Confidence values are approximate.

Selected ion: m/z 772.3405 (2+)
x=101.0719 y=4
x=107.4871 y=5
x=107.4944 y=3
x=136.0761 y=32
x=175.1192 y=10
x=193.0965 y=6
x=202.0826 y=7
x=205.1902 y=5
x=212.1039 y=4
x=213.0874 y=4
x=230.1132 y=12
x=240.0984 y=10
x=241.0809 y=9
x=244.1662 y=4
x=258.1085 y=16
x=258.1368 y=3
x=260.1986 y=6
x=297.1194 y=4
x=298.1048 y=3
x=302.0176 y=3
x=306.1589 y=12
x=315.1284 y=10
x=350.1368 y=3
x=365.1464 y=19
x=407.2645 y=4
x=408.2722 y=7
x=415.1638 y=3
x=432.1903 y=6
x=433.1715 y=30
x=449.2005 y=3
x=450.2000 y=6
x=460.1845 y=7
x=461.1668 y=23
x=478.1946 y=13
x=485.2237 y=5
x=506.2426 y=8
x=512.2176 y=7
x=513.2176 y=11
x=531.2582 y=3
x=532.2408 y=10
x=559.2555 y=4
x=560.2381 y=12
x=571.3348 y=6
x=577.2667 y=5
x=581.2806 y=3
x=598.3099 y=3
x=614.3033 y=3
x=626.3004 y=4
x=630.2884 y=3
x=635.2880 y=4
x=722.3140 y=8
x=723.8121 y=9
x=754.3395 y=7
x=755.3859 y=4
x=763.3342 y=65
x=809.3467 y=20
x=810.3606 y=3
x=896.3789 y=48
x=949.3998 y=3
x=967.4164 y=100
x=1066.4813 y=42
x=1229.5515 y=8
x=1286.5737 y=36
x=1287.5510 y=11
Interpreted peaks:
- 175.1192: y1 +R
- 306.1589: y2 +M
- 506.2426: y4 +AE
- 635.2880: y5 +E
- 722.3140: y6 +S
- 809.3467: y7 +S
- 896.3789: y8 +S
- 967.4164: y9 +A
- 1066.4813: y10 +V
- 1229.5515: y11 +Y
- 1286.5737: y12 +G
- 258.1085: b2 +QE
- 315.1284: b3 +G
- 478.1946: b4 +Y
- 577.2667: b5 +V
- 949.3998: y9-H2O
- 240.0984: b2-H2O
- 241.0809: b2-NH3
- 297.1194: b3-H2O
- 298.1048: b3-NH3
- 460.1845: b4-H2O
- 461.1668: b4-NH3
- 559.2555: b5-H2O
- 560.2381: b5-NH3
- 630.2884: b6-H2O
- 101.0719: a1
- 230.1132: a2
- 450.2000: a4
- 763.3342: parent-H2O++
- 350.1368: int EGY
- 449.2005: int EGYV
- 136.0761: Y immonium
Best match: QEGYVASSSEAEMR [confident]
Modifications: none
Chemical formula: C62H98N18O26S
Calculated monoisotopic mass: 1542.6620 Da
Source protein: Titin (TTN, Q8WZ42)
Protein positions: 347-360
Order taken from the database: Q1-E2, A11-E12

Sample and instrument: The sample derives from Homo sapiens. Experimental condition: run type: pooled QC; method: Q Exactive HF-X, label-free data-dependent acquisition, unfractionated. The proteins had been digested by trypsin. Fragmentation was done with HCD.